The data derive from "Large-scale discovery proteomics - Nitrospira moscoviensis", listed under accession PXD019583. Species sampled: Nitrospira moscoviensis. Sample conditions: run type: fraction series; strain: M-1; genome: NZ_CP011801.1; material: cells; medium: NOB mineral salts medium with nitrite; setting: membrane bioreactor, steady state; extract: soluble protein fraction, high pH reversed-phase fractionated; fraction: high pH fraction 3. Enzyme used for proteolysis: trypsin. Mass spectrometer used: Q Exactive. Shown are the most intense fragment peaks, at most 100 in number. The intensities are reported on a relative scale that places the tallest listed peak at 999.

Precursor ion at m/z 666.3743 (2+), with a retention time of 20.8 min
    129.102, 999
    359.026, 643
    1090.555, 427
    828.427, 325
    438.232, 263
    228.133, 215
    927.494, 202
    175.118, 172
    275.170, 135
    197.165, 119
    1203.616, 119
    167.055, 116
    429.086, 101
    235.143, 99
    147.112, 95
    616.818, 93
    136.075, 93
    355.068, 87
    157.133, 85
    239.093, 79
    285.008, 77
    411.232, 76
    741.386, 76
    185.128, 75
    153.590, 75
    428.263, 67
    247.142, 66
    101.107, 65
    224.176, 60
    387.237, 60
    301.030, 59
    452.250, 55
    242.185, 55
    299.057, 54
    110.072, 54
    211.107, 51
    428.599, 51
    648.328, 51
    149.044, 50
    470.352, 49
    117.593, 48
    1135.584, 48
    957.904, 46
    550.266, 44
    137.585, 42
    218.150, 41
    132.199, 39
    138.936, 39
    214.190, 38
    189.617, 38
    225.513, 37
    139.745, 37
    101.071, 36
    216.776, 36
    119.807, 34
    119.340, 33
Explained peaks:
101.071 imm Q
101.107 a1+
136.075 imm Y
175.118 y1+
214.190 a2+
224.176 b2-H2O+
242.185 b2+
387.237 b3-H2O+
411.232 y4-NH3+
428.263 y4+
741.386 y7+
828.427 y8+
927.494 y9+
1090.555 y10+
Likeliest peptide: KIYVSGQQPGVR
Confidence: almost certain
Intensity explained: 28%
Bonds covered: 6 of 11
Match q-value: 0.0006
Protein: Phosphomethylpyrimidine synthase (thiC, A0A0K2G9W3)
Residues the ladder does not order: K1-I2, G6-Q8, P9-V11